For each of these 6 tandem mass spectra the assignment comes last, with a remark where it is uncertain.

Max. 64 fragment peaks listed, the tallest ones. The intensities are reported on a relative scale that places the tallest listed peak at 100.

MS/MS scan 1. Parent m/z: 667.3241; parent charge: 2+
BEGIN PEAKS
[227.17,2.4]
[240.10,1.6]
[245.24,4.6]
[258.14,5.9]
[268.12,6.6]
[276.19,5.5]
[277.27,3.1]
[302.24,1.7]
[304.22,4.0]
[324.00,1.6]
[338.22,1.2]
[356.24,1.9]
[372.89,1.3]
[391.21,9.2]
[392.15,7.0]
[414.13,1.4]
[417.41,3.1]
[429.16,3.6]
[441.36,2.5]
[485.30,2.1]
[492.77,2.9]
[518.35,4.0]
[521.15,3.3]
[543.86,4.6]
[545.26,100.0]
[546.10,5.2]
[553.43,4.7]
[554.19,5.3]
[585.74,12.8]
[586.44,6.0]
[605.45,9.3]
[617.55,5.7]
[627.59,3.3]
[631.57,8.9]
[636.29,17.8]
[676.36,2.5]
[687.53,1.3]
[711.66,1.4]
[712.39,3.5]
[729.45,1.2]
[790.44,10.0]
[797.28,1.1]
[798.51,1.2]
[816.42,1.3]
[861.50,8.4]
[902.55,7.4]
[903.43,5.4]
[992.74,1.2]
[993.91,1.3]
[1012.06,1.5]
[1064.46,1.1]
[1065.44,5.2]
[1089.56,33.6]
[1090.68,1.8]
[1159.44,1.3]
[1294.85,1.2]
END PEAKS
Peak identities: [(304.22, "y2"), (417.41, "y3"), (518.35, "y4"), (605.45, "y5"), (676.36, "y6"), (790.44, "y7"), (861.50, "y8"), (1089.56, "y10"), (545.26, "y10^2"), (245.24, "b2"), (816.42, "b8"), (227.17, "b2-18"), (712.39, "b7-17"), (1090.68, "y10 M+1")]
Candidate peptides:
* (ac)-TTPMANASTIER, 85%
* something else, 15%
Calculated monoisotopic mass: 1332.6344 Da; Matched intensity: 53%; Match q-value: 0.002; Source protein: Large ribosomal subunit protein uL13 (rplM, P70974); Neutral mass: 1332.634 Da

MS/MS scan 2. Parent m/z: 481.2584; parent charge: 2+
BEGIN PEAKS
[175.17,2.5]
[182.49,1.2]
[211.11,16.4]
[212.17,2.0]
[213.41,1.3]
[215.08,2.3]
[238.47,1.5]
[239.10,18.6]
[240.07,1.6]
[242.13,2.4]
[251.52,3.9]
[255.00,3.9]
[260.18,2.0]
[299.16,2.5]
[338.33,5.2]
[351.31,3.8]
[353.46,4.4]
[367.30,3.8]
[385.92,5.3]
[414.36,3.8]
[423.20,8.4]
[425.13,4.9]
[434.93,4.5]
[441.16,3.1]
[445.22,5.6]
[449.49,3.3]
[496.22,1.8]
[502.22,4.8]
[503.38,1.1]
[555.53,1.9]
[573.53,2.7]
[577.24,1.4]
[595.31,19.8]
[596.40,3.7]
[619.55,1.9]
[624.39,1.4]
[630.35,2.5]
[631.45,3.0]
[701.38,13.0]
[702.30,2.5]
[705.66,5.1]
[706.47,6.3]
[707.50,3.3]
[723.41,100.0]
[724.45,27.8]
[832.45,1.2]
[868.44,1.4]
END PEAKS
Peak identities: [(175.17, "y1"), (338.33, "y2"), (595.31, "y4"), (723.41, "y5"), (239.10, "b2"), (367.30, "b3"), (624.39, "b5"), (706.47, "y5-17"), (211.11, "a2"), (707.50, "y5-17 M+1"), (724.45, "y5 M+1")]
Candidate peptides:
* (+26)-IVQEQYR, 75%
* something else, 25%
Neutral mass: 960.502 Da

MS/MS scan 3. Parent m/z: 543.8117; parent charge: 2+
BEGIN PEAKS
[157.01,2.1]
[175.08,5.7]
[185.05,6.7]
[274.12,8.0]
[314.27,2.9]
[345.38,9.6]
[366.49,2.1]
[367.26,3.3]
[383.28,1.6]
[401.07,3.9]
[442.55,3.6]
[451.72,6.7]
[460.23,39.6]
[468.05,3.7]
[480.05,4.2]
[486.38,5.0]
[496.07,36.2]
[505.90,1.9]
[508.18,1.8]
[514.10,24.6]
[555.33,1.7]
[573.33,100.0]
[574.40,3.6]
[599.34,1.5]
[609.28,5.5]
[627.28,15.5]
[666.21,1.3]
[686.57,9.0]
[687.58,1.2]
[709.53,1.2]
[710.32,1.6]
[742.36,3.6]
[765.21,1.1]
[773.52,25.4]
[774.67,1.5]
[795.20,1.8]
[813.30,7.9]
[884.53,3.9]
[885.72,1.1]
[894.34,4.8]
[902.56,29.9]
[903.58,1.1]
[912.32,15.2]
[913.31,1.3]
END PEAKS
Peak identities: [(175.08, "y1"), (274.12, "y2"), (345.38, "y3"), (460.23, "y4"), (573.33, "y5"), (686.57, "y6"), (773.52, "y7"), (902.56, "y8"), (451.72, "y8^2"), (185.05, "b2"), (314.27, "b3"), (401.07, "b4"), (514.10, "b5"), (627.28, "b6"), (742.36, "b7"), (813.30, "b8"), (912.32, "b9"), (496.07, "b5-18"), (609.28, "b6-18"), (894.34, "b9-18"), (486.38, "a5"), (574.40, "y5 M+1"), (687.58, "y6 M+1"), (774.67, "y7 M+1"), (903.58, "y8 M+1"), (913.31, "b9 M+1")]
Candidate peptides:
* ALQ(deam)SILDAVR, 99%
Calculated monoisotopic mass: 1085.6081 Da; Matched intensity: 90%; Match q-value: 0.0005; Source protein: Ribonuclease R (rnr, O32231); Neutral mass: 1085.609 Da

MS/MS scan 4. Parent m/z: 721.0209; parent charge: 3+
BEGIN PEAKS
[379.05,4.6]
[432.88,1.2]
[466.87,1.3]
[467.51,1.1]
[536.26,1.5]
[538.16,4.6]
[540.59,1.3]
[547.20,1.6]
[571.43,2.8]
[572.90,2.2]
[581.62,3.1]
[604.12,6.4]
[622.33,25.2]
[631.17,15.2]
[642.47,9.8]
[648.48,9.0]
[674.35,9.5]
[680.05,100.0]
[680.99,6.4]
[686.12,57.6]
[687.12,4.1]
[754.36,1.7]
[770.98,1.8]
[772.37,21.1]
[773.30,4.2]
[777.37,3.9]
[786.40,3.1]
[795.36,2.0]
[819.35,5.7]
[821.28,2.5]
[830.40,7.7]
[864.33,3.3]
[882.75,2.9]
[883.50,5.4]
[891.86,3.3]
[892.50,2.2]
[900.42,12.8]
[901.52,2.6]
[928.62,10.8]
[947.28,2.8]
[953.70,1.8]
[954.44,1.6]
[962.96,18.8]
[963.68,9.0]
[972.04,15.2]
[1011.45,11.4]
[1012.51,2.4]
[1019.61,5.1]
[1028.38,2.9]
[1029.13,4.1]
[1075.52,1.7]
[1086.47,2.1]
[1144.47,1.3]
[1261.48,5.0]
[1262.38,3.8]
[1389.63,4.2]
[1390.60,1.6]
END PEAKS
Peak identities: [(772.37, "y7"), (900.42, "y8"), (1086.47, "y10"), (379.05, "b3"), (604.12, "b5"), (819.35, "b7"), (947.28, "b8"), (1075.52, "b9"), (538.16, "b9^2"), (581.62, "b10^2"), (1261.48, "b11"), (631.17, "b11^2"), (1389.63, "b12"), (864.33, "b15^2"), (928.62, "b16^2"), (972.04, "b17^2"), (674.35, "b6-17"), (622.33, "b11-18^2"), (686.12, "b12-18^2"), (962.96, "b17-18^2"), (1019.61, "b18-18^2"), (773.30, "y7 M+1"), (901.52, "y8 M+1"), (1262.38, "b11 M+1"), (1390.60, "b12 M+1")]
Candidate peptides:
* SYQPQSQQQSVQPQLQSIS, 90%
Calculated monoisotopic mass: 2160.0447 Da; Matched intensity: 54%; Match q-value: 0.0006; Source protein: Repressor Rok (rok, O34857); Neutral mass: 2160.041 Da; Peptide ends: one end was not made by the enzyme

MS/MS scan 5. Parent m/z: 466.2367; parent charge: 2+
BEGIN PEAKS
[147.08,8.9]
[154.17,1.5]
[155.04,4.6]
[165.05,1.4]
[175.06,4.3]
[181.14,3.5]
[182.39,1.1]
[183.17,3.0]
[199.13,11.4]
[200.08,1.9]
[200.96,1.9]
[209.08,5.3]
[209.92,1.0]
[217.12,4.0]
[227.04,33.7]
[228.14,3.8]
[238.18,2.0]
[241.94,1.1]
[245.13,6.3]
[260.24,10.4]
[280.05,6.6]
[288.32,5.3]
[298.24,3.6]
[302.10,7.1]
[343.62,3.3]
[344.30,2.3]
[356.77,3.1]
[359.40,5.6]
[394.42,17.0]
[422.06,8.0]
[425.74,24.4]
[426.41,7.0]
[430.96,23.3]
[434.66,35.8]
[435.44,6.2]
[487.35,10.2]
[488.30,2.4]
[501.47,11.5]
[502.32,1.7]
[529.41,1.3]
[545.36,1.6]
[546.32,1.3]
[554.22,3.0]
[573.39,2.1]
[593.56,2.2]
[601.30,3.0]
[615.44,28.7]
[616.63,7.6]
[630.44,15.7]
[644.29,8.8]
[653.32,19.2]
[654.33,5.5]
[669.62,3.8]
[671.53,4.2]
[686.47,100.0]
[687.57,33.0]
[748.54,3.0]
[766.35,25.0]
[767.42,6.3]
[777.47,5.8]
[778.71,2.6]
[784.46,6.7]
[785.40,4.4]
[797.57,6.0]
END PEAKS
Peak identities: [(175.06, "y1"), (288.32, "y2"), (501.47, "y4"), (630.44, "y5"), (777.47, "y6"), (155.04, "b2"), (302.10, "b3"), (430.96, "b4"), (644.29, "b6"), (502.32, "y4 M+1")]
Candidate peptides:
* (+26)-AGM(ox)ENVLR, 40%
* something else, 60%
Neutral mass: 930.459 Da

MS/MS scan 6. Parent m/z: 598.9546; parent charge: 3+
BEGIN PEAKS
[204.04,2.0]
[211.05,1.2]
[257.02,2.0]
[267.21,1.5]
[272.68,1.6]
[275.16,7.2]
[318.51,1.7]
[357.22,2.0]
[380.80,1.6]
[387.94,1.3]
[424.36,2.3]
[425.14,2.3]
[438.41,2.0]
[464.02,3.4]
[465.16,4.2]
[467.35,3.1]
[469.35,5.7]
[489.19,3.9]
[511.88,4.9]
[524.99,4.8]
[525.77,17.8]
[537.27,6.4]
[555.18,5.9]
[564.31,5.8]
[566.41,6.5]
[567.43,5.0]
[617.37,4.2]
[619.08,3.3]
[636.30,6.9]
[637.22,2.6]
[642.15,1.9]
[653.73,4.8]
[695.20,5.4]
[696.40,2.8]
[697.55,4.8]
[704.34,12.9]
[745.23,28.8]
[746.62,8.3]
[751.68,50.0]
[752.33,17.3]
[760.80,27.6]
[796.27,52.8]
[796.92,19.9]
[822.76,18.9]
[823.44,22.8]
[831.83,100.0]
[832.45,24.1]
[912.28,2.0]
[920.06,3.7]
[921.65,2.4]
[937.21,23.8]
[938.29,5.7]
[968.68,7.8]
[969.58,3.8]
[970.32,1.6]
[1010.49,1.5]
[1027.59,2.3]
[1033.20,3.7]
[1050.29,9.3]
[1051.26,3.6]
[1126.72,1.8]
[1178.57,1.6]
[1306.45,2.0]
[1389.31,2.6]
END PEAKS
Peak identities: [(204.04, "y2"), (275.16, "y3"), (489.19, "y5"), (617.37, "y6"), (745.23, "y7"), (537.27, "b4"), (636.30, "b5"), (937.21, "b7"), (469.35, "b7^2"), (1050.29, "b8"), (525.77, "b8^2"), (1178.57, "b9"), (653.73, "b10^2"), (704.34, "b11^2"), (760.80, "b12^2"), (796.27, "b13^2"), (831.83, "b14^2"), (1027.59, "y9-17"), (822.76, "b14-18^2"), (751.68, "b12-18^2 or b6"), (637.22, "b5 M+1"), (938.29, "b7 M+1"), (1051.26, "b8 M+1")]
Candidate peptides:
* VC(cam)NYVN(deam)WIQQTIAAN, 95%
Calculated monoisotopic mass: 1793.8407 Da; Matched intensity: 66%; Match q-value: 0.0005; Source protein: Trypsin (P00761); Neutral mass: 1793.842 Da

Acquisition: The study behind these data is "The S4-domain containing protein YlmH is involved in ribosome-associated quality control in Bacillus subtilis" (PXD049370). Organism: Bacillus subtilis subsp. subtilis str. 168. The study looks for new ribosome rescue factors in Bacillus subtilis and identifies YlmH as a ribosome-associated quality control factor. Proteomics of anti-FLAG pull-downs (YlmH-FLAG, other tagged proteins and an untagged control) confirmed that YlmH co-purifies with 50S ribosomal subunit proteins. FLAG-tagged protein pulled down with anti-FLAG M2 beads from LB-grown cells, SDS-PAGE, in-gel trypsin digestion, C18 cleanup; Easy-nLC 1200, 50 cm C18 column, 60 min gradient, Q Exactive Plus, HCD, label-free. Digestion was done with trypsin. The instrument was Q Exactive Plus. The fragment scans are low resolution (about ±0.5 m/z).